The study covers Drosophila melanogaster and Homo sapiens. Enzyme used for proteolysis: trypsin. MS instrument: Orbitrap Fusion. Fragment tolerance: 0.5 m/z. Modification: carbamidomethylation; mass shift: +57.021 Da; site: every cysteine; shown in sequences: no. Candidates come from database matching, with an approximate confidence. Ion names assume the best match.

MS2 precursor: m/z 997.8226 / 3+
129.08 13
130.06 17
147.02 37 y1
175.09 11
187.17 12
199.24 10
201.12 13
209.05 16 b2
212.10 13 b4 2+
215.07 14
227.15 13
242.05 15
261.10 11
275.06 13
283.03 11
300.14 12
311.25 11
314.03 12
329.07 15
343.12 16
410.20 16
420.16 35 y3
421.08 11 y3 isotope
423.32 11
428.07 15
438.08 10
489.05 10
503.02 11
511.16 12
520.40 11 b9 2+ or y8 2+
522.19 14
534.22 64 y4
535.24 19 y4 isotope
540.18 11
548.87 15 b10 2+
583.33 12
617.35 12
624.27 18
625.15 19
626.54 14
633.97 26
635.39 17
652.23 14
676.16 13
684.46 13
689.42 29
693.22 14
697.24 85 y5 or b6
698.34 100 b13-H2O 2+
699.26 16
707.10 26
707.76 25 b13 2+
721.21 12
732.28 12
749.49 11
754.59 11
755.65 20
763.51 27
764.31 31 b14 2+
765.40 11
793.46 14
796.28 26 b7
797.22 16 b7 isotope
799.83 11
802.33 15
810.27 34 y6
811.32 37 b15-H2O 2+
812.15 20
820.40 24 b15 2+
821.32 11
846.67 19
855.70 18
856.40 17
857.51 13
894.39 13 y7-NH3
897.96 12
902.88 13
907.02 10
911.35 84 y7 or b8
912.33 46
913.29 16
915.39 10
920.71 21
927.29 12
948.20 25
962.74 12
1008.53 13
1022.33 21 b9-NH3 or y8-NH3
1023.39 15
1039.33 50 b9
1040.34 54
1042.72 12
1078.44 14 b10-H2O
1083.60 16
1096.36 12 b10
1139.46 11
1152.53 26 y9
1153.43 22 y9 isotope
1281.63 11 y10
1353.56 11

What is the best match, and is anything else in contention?
1) AHTICNVDQGSTELIAELQTLYNCIK (confident)

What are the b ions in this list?
b2, b4, b7, b9, b10, b13, b14 and b15.

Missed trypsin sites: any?
Zero missed sites.